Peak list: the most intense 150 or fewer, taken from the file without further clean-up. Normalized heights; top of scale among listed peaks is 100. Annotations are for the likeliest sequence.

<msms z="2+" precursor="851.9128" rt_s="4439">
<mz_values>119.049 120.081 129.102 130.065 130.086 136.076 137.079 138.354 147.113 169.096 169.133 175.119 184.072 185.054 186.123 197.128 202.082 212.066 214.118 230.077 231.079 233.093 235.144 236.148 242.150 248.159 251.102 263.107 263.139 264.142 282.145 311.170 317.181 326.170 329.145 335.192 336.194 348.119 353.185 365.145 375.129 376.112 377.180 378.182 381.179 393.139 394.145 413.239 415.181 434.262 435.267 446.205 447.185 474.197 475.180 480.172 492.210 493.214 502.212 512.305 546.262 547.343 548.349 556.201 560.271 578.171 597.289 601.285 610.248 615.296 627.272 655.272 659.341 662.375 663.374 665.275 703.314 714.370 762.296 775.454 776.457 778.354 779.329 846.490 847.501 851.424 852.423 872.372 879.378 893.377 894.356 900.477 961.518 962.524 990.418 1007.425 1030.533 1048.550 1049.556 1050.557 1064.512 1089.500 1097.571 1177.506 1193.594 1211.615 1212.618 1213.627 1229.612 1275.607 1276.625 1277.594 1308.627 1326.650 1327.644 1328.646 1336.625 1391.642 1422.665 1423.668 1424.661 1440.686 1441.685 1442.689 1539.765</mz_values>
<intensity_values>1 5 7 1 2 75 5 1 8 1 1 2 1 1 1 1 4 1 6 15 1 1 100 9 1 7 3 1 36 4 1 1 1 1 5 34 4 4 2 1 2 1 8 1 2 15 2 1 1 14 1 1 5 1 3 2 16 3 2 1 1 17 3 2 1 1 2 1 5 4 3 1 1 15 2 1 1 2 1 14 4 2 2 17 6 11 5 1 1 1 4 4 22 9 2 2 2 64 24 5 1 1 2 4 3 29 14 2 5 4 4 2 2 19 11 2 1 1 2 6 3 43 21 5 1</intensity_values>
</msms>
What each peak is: 147.11 is y1 | 248.16 is y2 | 335.19 is y3 | 434.26 is y4 | 547.34 is y5 | 662.38 is y6 | 775.45 is y7 | 846.49 is y8 | 961.52 is y9 | 1048.55 is y10 | 1211.62 is y11 | 1326.65 is y12 | 1440.69 is y13 | 1539.77 is y14 | 263.14 is b2 | 377.18 is b3 | 492.21 is b4 | 655.27 is b5 | 129.10 is y1-H2O | 130.09 is y1-NH3 | 317.18 is y3-H2O | 1030.53 is y10-H2O | 1193.59 is y11-H2O | 1308.63 is y12-H2O | 1422.67 is y13-H2O | 1423.67 is y13-NH3 | 474.20 is b4-H2O | 475.18 is b4-NH3 | 235.14 is a2 | 627.27 is a5 | 186.12 is internal-VN-CO | 202.08 is internal-ND-CO | 214.12 is internal-VN | 230.08 is internal-ND | 233.09 is internal-YS-H2O | 251.10 is internal-YS | 329.15 is internal-VND | 393.14 is internal-NDY | 413.24 is internal-ALDL | 415.18 is internal-DALD | 480.17 is internal-NDYS | 136.08 is imm. Y | 137.08 is imm. Y isotope | 231.08 is internal-ND isotope | 236.15 is a2 isotope | 264.14 is b2 isotope | 336.19 is y3 isotope | 378.18 is b3 isotope | 394.15 is internal-NDY isotope | 435.27 is y4 isotope | 493.21 is b4 isotope | 548.35 is y5 isotope | 663.37 is y6 isotope | 776.46 is y7 isotope | 847.50 is y8 isotope | 962.52 is y9 isotope | 1049.56 is y10 isotope | 1050.56 is y10 2nd isotope | 1212.62 is y11 isotope | 1213.63 is y11 2nd isotope | 1327.64 is y12 isotope | 1328.65 is y12 2nd isotope | 1424.66 is y13-NH3 isotope | 1441.69 is y13 isotope | 1442.69 is y13 2nd isotope
Best hit: YVNDYSDALDLVSTK (confidence 99%)
PTMs: none; Molecular formula: C75H115N17O28; Monoisotopic mass: 1701.8097 Da; Bond coverage: 14 of 14; Neutral mass: 1701.811 Da; Order taken from the database: none

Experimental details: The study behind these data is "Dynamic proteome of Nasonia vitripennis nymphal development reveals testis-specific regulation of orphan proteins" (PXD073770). Organism: Nasonia vitripennis. Tissues crushed in liquid nitrogen, lysed in PBS with 0.1% SDS and protease inhibitors; 15 µg short-run SDS-PAGE, single band in-gel reduced, alkylated, trypsin-digested; label-free nanoLC-MS/MS on Q Exactive HF. The enzyme used for digestion was trypsin. Instrument | Q Exactive HF.